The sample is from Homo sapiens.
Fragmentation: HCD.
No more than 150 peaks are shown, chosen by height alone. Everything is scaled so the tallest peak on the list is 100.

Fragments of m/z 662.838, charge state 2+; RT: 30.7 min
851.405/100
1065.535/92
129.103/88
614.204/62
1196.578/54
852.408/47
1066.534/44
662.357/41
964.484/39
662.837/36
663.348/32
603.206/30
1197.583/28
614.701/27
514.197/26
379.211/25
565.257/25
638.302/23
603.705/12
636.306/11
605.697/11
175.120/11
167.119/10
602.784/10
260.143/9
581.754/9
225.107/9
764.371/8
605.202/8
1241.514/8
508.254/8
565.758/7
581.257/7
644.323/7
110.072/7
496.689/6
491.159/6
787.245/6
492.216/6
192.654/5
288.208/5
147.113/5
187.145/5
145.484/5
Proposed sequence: KMTISQQEFGR, confident, 99%
Modifications: none
Formula: C56H93N17O18S
Monoisotopic mass: 1323.6605 Da
Matched intensity: 50%
Protein: 26S proteasome non-ATPase regulatory subunit 4 (PSMD4, P55036)
Position in protein: 262-272
Order not shown by the fragments: F9-G10
Peak assignments:
851.41 → y7
1065.54 → y9
1196.58 → y10
852.41 → y7 13C
1066.53 → y9 13C
964.48 → y8
662.84 → parent²⁺
1197.58 → y10 13C
379.21 → y3
636.31 → y5
175.12 → y1
260.14 → b2
764.37 → y6
508.25 → y4